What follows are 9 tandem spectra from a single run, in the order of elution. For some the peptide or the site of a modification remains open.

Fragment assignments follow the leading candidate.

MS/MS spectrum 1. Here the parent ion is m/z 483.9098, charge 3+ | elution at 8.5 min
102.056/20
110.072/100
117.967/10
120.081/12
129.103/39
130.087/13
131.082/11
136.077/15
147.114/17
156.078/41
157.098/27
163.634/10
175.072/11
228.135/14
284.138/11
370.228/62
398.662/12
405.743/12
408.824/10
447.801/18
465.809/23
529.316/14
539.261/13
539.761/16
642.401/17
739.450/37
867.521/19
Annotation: no assignments
Peptide call: unassigned

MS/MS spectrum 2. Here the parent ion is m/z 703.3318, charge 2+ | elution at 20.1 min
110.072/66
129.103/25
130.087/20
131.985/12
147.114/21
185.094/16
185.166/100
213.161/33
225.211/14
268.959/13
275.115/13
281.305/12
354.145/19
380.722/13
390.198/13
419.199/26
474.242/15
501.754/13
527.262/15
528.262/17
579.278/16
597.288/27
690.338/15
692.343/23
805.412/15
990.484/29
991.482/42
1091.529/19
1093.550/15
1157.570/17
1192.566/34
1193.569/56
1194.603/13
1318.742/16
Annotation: no assignments
Peptide call: unassigned

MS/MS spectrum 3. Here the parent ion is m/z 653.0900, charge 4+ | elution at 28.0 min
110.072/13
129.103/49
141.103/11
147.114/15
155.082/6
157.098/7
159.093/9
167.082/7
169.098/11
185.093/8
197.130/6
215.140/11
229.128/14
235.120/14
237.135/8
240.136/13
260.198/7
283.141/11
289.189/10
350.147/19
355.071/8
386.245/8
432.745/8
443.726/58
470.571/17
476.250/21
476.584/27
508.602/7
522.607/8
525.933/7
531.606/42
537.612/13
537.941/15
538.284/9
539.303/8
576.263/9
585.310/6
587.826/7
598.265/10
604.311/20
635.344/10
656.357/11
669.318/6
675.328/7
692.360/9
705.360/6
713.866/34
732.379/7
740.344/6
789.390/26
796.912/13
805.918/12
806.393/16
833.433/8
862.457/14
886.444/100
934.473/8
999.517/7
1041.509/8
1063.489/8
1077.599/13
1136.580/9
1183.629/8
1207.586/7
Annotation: 147.11 y1 | 289.19 y3 | 604.31 y5 | 732.38 y6 | 789.39 y7 | 886.44 y8 | 443.73 y8^2 | 999.52 y9 | 1183.63 y11 | 386.25 b3 | 432.75 b7^2 | 1077.60 b9 | 539.30 b9^2 | 587.83 b10^2 | 656.36 b11^2 | 713.87 b12^2 | 476.25 b12^3 | 508.60 b13^3 | 805.92 b14^2 | 537.61 b14^3 | 862.46 b15^2 | 129.10 y1-H2O | 240.14 b2-H2O | 705.36 b12-NH3^2 | 796.91 b14-H2O^2 | 155.08 int PG | 157.10 int PS-CO | 167.08 int PS-H2O | 185.09 int PS | 197.13 int VP | 235.12 int PH | 283.14 int PGQ | 350.15 int PHD | 598.27 int PGQWE | 692.36 int PMLHNV | 110.07 imm. H | 159.09 imm. W | 476.58 b12^3 iso1 | 537.94 b14^3 iso1
Peptide call: KEKPMLHNVPHDPSLPGQWEAAK (confident, 99%)
Taxon: Saccharomyces cerevisiae; Order not shown by the fragments: K1-K3, P4-H7, N8-V9, W19-E20

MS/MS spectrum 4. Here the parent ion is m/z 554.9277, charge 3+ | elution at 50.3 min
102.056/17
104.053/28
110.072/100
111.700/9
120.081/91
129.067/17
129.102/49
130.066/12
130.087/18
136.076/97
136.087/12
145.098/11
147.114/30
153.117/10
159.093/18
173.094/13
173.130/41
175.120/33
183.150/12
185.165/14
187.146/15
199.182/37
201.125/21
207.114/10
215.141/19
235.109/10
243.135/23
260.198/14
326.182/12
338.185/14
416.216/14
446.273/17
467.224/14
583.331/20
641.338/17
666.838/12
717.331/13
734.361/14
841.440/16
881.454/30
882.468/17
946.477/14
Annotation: no assignments
Peptide call: unidentified

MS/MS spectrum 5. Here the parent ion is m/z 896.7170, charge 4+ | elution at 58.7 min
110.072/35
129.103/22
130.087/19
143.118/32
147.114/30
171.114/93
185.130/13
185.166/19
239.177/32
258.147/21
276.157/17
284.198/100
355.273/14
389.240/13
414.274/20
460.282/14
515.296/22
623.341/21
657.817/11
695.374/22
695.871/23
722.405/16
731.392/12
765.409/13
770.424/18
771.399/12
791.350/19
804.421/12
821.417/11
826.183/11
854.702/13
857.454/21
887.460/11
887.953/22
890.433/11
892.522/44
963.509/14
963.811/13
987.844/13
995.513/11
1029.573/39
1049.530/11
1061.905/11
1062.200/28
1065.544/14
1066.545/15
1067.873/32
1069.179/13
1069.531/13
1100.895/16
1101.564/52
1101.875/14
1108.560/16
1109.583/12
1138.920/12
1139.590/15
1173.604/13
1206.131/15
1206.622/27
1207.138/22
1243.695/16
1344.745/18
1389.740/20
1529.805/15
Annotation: 147.11 y1 | 276.16 y2 | 389.24 y3 | 460.28 y4 | 623.34 y5 | 722.41 y6 | 892.52 y8 | 1029.57 y9 | 515.30 y9^2 | 1243.70 y11 | 1344.75 y12 | 1529.81 y14 | 765.41 y14^2 | 887.95 y16^2 | 1065.54 y20^2 | 1206.13 y23^2 | 804.42 y23^3 | 1067.87 y31^3 | 1100.90 y32^3 | 171.11 b2 | 284.20 b3 | 1173.60 b12 | 987.84 b30^3 | 129.10 y1-H2O | 130.09 y1-NH3 | 258.15 y2-H2O | 143.12 a2 | 185.13 int AL | 110.07 imm. H
Peptide call: VALVGDAAHTTHPLAGQGLNMGQTDVHGLVYALEK (probable, 90%)
Taxon: Saccharomyces cerevisiae; Order not shown by the fragments: V1-A2, G5-H12, P13-A15, G16-L19, N20-M21, G22-Q23, D25-V26, G28-L29

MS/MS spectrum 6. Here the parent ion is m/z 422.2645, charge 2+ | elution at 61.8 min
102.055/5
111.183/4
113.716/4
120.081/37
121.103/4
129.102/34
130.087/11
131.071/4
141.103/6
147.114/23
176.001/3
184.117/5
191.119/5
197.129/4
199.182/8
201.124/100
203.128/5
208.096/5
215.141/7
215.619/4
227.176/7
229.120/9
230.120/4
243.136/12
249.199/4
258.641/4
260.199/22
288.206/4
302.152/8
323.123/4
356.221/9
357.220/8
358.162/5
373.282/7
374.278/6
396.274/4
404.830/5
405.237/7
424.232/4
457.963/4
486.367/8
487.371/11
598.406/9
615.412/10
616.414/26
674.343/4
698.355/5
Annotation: 147.11 y1 | 260.20 y2 | 373.28 y3 | 486.37 y4 | 615.41 y5 | 229.12 b2 | 358.16 b3 | 129.10 y1-H2O | 130.09 y1-NH3 | 201.12 a2 | 199.18 int LL-CO | 215.14 int LE-CO | 227.18 int LL | 243.14 int LE | 356.22 int LEL | 102.06 imm. E
Peptide call: DLELLLK (probable, 85%); alternatively something unlisted (unlikely, 15%)
Taxon: Saccharomyces cerevisiae; Order not shown by the fragments: D1-L2

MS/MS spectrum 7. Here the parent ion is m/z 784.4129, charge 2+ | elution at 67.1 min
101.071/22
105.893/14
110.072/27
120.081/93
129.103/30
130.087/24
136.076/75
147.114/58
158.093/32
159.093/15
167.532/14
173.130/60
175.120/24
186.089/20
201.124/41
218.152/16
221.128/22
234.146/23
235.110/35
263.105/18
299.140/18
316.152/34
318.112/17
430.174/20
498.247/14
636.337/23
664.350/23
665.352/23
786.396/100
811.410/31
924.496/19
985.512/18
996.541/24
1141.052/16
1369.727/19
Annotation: no assignments
Peptide call: not identified

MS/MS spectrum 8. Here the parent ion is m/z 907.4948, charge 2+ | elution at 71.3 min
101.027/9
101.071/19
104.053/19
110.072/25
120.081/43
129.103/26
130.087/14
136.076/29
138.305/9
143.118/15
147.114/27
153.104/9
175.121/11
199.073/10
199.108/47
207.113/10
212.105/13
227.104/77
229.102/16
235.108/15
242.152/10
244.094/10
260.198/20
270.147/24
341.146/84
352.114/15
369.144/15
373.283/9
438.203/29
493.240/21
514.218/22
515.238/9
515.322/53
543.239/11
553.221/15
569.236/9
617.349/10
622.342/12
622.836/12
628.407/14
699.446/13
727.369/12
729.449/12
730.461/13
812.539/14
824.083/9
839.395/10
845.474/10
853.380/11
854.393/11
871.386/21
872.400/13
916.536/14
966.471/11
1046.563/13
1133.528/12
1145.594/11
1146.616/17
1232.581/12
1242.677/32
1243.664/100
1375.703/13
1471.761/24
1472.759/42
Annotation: 147.11 y1 | 260.20 y2 | 515.32 y5 | 628.41 y6 | 699.45 y7 | 235.11 b2 | 129.10 y1-H2O | 130.09 y1-NH3 | 207.11 a2 | 104.05 imm. M | 120.08 imm. F | 136.08 imm. Y
Peptide call: AYFTSATM(+15.99)IIAIPTGIK (probable, 90%)
Order not shown by the fragments: A1-Y2, F3-I10, P13-G15

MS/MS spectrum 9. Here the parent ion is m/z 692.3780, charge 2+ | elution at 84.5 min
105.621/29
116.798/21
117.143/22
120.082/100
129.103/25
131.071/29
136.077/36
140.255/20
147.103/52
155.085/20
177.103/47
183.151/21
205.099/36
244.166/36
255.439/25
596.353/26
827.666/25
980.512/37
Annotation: 244.17 y2 | 129.10 y1-H2O | 120.08 imm. F | 136.08 imm. Y
Peptide call: KFVYRPDAYPK (unlikely, 35%); alternatively something unlisted (likely, 65%)

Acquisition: organism=Saccharomyces cerevisiae. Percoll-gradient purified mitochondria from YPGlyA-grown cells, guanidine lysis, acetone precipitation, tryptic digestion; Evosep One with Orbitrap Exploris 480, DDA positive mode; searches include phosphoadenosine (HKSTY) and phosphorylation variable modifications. Conditions of this sample: material: mitochondria; genotype: wild type; method: Orbitrap Exploris 480, DDA positive mode. Proteolytic enzyme: trypsin. The fragmentation method was HCD.